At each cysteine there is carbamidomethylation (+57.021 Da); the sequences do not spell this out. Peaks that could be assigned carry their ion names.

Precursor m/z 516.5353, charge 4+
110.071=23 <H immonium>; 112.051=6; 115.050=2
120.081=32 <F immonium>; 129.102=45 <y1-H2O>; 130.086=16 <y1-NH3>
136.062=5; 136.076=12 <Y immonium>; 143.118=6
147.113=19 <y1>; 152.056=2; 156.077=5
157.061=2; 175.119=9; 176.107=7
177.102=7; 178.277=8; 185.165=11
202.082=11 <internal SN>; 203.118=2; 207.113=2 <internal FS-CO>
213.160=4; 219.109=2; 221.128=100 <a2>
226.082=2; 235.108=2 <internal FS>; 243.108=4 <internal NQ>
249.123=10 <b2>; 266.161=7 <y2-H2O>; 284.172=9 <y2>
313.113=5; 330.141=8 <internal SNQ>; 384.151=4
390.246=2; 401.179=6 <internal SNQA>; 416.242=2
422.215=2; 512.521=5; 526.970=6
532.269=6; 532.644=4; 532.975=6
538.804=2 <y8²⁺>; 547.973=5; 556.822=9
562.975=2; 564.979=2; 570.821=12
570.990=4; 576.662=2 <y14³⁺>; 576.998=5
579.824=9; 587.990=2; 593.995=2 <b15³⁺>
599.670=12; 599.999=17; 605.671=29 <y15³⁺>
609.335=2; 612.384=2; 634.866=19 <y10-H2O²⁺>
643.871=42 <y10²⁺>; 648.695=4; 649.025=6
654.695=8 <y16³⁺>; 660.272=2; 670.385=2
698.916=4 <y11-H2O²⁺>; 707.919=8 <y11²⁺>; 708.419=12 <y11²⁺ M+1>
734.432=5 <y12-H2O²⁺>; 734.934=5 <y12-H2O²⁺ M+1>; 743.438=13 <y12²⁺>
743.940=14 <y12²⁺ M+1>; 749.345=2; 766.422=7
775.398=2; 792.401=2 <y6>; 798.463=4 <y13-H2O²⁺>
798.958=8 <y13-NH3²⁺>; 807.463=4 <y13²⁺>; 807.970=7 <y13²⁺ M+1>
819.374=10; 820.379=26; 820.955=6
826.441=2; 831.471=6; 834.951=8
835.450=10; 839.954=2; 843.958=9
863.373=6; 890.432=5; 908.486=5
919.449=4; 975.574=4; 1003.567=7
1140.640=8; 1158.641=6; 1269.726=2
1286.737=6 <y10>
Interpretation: TFSNQAKPLKRPFTYHK
How sure: firm
PTMs: none | Elemental formula: C96H147N27O24 | Source protein: Nuclear pore complex protein Nup214 (Nup214, Q80U93) | Protein positions: 127-143 | Observed mass: 2062.112 Da | Residues whose order the peaks leave open: P8-L9, K10-R11, P12-Y15

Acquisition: Biological source: Mus musculus. Proteins were digested with trypsin. The mass spectrometer used was LTQ Orbitrap, with HCD as the fragmentation method.